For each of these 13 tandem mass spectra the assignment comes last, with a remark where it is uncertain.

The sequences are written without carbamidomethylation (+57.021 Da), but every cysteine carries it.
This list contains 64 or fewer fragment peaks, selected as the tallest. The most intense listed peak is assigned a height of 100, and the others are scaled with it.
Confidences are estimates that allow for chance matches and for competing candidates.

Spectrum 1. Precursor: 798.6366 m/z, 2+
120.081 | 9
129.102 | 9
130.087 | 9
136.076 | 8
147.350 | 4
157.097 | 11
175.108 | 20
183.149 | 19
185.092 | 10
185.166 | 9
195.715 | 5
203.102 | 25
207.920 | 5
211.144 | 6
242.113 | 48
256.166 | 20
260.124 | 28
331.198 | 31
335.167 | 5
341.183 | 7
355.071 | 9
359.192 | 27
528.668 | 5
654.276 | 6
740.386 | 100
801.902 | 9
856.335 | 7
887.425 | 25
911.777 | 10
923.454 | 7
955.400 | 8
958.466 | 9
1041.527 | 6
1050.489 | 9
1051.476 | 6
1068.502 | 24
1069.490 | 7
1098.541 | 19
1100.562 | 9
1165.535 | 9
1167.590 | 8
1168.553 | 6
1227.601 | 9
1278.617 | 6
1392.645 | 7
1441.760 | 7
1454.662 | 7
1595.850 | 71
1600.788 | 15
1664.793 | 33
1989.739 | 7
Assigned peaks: -
Best hit: no reliable match

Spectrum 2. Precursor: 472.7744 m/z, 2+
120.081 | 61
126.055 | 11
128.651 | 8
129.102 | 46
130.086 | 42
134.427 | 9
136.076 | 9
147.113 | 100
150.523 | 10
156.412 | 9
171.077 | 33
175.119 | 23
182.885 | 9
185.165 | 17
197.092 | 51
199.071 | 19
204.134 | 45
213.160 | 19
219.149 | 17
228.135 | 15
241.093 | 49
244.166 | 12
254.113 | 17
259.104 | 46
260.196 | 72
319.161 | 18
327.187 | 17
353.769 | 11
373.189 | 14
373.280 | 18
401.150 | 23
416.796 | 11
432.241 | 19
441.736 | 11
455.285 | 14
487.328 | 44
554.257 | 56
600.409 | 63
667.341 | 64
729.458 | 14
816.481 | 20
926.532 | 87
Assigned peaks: y1-H2O+ 129.102, y1-NH3+ 130.086, y1+ 147.113, b2-NH3+ 199.071, LN internal 228.135, y4++ 244.166, y2+ 260.196, y3+ 373.280, y4+ 487.328, b5-H2O+ 554.257, y5+ 600.409, b6-H2O+ 667.341, y6+ 729.458, y7+ 816.481
Best hit: QSELNLLK
Probability: 99%
Elemental formula: C41H73N11O14
Calculated monoisotopic mass: 943.5338 Da
Precursor mass error: +0.4 ppm
Source protein: Trafficking protein particle complex subunit 10 (LOC113499227, A0A7E5W447)
Protein positions: 72-79

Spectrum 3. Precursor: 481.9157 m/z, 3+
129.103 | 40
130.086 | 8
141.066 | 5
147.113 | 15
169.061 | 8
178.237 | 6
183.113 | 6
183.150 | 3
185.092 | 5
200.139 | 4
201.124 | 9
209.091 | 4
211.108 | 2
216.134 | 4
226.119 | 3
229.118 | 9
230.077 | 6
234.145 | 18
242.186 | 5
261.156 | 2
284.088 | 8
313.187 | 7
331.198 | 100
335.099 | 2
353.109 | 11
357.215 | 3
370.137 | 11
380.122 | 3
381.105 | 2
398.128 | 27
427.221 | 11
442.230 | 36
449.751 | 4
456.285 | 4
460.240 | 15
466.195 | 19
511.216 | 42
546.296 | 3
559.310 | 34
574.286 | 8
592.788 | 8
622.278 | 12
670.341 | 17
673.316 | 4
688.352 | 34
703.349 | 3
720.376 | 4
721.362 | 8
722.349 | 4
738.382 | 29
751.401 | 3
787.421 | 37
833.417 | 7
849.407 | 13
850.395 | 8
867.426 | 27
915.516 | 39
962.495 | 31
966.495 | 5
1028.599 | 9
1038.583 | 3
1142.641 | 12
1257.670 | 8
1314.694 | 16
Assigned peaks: -
Best hit: unknown

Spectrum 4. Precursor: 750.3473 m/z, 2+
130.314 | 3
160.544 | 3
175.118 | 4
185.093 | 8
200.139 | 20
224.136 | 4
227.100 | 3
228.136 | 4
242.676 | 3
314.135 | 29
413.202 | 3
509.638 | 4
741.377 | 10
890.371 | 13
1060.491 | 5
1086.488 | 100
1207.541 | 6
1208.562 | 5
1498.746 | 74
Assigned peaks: y1+ 175.118, b2+ 185.093, PE internal 227.100, b3+ 314.135, b4+ 413.202, y7+ 890.371, y9+ 1086.488
Best hit: SPEVPVPEMNEDR selected as M+1
Probability: 85%
Elemental formula: C62H99N17O24S
Calculated monoisotopic mass: 1497.6770 Da

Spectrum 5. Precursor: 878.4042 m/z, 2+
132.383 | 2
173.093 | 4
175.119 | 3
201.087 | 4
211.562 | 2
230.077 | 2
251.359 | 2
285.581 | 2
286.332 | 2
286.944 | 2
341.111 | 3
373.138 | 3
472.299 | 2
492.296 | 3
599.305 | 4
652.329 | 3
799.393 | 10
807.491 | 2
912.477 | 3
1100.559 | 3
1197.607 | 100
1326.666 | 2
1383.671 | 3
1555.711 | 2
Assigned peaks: -
Best hit: unknown

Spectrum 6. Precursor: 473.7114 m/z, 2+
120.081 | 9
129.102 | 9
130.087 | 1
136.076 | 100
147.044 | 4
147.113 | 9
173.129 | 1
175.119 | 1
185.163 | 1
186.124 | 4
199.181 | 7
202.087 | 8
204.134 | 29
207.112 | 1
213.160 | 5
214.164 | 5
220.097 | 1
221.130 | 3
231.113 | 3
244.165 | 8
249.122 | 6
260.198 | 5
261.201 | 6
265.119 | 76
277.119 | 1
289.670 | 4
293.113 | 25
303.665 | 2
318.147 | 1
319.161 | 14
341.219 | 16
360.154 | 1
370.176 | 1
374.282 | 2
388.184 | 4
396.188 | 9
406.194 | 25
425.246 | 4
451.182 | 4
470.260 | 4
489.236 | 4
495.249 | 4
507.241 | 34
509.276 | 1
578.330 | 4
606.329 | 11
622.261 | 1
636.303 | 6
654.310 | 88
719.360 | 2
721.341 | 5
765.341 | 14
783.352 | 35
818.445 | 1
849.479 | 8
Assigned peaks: imm(F) 120.081, y1-H2O+ 129.102, y1-NH3+ 130.087, imm(Y) 136.076, y1+ 147.113, y2-H2O+ 186.124, y2+ 204.134, FT-CO internal 221.130, FT-H2O internal 231.113, FT internal 249.122, a2+ 265.119, EF internal 277.119, b2+ 293.113, y3+ 319.161, y4-H2O+ 388.184, y4+ 406.194, FTSD internal 451.182, y5-H2O+ 489.236, y5+ 507.241, y6-H2O+ 636.303, y6+ 654.310, y7-H2O+ 765.341, y7+ 783.352
Best hit: YEFTSDGK
Probability: 99%
Elemental formula: C42H59N9O16
Calculated monoisotopic mass: 945.4080 Da
Precursor mass error: +0.3 ppm
Source protein: Probable ribosome production factor 1 (LOC113494628, A0A7E5VKM8)
Protein positions: 223-230

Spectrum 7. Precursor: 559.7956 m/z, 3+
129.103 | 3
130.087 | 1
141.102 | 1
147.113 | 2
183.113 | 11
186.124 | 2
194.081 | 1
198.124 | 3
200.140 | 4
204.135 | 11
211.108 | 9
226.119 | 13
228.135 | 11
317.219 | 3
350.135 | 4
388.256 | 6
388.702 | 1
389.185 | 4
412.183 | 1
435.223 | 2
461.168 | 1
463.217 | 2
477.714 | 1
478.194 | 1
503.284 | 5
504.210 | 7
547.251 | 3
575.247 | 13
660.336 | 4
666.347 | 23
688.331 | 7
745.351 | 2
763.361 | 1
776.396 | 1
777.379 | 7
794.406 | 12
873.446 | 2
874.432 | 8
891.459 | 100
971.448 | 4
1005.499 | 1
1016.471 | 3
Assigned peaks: -
Best hit: unknown

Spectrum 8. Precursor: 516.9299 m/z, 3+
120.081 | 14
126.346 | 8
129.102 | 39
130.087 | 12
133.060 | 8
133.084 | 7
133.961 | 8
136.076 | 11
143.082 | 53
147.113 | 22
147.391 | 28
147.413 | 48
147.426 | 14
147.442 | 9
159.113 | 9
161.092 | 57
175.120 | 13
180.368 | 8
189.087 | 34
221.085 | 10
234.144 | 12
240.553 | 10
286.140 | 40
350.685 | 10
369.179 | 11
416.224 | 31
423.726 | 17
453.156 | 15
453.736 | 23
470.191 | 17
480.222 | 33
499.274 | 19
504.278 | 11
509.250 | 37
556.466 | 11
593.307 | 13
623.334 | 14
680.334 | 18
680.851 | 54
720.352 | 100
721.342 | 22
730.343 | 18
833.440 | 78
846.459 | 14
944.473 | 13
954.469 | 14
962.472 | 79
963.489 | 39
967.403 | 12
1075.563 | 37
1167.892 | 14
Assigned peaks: -
Best hit: not identified

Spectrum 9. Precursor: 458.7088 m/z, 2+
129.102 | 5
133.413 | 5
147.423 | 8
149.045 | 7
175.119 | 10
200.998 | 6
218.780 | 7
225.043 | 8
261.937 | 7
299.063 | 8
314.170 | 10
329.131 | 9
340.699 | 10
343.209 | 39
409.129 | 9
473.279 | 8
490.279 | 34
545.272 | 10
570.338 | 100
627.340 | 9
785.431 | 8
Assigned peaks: y1+ 175.119, y5++ 314.170, y3+ 343.209, b3-H2O+ 409.129, y4+ 490.279, y5+ 627.340
Best hit: ECHFPAR
Probability: 85%
Elemental formula: C39H57N13O11S
Calculated monoisotopic mass: 915.4021 Da
Precursor mass error: +1.0 ppm

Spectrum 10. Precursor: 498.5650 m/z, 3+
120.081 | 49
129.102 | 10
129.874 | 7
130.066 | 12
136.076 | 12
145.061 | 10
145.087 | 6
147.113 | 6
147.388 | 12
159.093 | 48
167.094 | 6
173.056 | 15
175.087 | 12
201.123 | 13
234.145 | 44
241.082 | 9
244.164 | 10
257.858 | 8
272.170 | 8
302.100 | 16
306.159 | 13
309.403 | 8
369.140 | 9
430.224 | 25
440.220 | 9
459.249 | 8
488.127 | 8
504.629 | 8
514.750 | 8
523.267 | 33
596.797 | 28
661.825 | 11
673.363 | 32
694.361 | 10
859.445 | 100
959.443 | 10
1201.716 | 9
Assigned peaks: -
Best hit: no confident match

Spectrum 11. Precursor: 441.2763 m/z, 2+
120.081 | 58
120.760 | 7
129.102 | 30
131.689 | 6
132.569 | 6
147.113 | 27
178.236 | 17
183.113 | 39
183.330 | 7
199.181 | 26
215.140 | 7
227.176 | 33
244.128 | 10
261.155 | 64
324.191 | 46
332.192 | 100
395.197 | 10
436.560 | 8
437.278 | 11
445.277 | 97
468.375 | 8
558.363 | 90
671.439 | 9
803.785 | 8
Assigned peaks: y1-H2O+ 129.102, y1+ 147.113, a2+ 183.113, IL-CO internal 199.181, IL internal 227.176, y2-NH3+ 244.128, y2+ 261.155, b3+ 324.191, y3+ 332.192, b4+ 437.278, y4+ 445.277, y5+ 558.363, y6+ 671.439
Best hit: [Gln->pyro-Glu]-QVILLANK
Probability: 98%
Elemental formula: C41H72N10O11
Calculated monoisotopic mass: 880.5382 Da
Precursor mass error: -0.2 ppm
Source protein: Fanconi anemia group I protein homolog (LOC113492095, A0A7E5VA98)
Protein positions: 1266-1273

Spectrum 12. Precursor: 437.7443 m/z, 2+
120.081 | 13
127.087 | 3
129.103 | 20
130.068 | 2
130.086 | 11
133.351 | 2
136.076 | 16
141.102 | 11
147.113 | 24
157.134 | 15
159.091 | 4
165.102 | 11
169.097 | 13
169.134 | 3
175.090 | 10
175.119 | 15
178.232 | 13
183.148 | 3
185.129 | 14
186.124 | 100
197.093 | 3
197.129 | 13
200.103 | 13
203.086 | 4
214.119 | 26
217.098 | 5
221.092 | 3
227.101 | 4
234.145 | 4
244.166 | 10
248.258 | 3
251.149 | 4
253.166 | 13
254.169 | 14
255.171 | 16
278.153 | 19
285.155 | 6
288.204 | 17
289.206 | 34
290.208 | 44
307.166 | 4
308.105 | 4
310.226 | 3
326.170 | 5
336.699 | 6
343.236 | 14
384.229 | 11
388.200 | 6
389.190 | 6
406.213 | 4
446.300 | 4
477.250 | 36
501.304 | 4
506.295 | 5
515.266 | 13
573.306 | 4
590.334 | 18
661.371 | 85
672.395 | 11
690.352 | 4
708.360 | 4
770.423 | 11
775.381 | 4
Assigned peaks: y1-H2O+ 129.103, y1-NH3+ 130.086, y1+ 147.113, AI-CO internal 157.134, AI internal 185.129, a2+ 186.124, b2-NH3+ 197.093, AQ internal 200.103, b2+ 214.119, y2+ 278.153, b3+ 285.155, y3-H2O+ 388.200, y3-NH3+ 389.190, y3+ 406.213, y4+ 477.250, y5-NH3+ 573.306, y5+ 590.334, y6+ 661.371
Best hit: NVAIAQMK
Probability: 95%
Elemental formula: C37H67N11O11S
Calculated monoisotopic mass: 873.4742 Da
Precursor mass error: -0.2 ppm
Source protein: NADH dehydrogenase [ubiquinone] 1 alpha subcomplex assembly factor 2 (LOC113501968, A0A7E5WFB7)
Protein positions: 93-100

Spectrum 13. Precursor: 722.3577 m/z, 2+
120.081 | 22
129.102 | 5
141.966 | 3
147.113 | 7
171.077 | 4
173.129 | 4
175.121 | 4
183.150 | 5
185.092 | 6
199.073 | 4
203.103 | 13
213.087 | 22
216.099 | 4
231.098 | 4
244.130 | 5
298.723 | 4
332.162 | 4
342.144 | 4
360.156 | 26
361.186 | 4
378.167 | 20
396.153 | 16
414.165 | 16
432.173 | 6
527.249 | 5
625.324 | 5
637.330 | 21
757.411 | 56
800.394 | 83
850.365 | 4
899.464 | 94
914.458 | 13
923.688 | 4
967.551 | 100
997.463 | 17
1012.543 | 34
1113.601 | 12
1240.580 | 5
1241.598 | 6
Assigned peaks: y1+ 175.121, b2-H2O+ 199.073, NT internal 216.099, y3+ 361.186, b4-H2O+ 414.165, b4+ 432.173, b5-H2O+ 527.249, y5+ 637.330, y6+ 800.394, y7+ 899.464, y8+ 1012.543, y9+ 1113.601
Best hit: ESNTLVYYIGER
Probability: 99%
Elemental formula: C64H98N16O22
Calculated monoisotopic mass: 1442.7042 Da
Precursor mass error: -2.3 ppm
Source protein: Uncharacterized protein LOC113496868 (LOC113496868, A0A7E5VUM7)
Protein positions: 162-173

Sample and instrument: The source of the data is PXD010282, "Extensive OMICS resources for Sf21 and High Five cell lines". Species listed for the study: Spodoptera frugiperda and Trichoplusia ni. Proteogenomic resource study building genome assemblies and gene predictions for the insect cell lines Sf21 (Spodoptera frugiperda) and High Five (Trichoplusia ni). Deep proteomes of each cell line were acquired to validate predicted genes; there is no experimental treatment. enzyme=trypsin. The peak lists were processed by MaxQuant, which moves fragments of known charge to their 1+ m/z.